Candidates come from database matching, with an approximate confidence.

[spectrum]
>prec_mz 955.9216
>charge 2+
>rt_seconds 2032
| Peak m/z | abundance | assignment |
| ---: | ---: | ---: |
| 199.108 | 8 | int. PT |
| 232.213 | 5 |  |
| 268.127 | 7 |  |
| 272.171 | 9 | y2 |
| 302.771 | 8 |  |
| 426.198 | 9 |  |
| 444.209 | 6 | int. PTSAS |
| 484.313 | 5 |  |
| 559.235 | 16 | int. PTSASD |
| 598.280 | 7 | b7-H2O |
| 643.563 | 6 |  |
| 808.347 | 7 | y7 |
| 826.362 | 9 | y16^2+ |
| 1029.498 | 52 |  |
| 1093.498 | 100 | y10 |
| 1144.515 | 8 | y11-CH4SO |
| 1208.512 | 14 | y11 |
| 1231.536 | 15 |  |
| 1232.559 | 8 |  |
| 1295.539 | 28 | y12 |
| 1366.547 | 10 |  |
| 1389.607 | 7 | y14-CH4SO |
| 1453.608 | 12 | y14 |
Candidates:
1. ATSPTSASDPSTSSTNM(ox)PR	0.90
PTMs: oxidation on M17
Formula: C74H123N23O34S
Matched intensity: 65%
From protein: Phytanoyl-CoA dioxygenase (CHLRE_07g320900v5, A0A2K3DJ17)

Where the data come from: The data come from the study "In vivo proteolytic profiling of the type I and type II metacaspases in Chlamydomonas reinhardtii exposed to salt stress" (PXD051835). Sample organism: Chlamydomonas reinhardtii. Cell lysis, protein N-termini and lysines butyrylated with light (wild type) or heavy 13C4 (mutant) NHS-butyrate, 1:1 mixing, ArgC-like trypsin digestion, SCX N-terminal peptide enrichment, methionine oxidation; nanoLC C18, Q Exactive HF DDA top-8. Recorded for this sample: material: cells; extract: N-terminal peptides enriched by strong cation exchange; mix: wild type (light label) and metacaspase mutant (heavy label). Cleaved with trypsin. Precursors were fragmented using HCD; instrument: Q Exactive HF.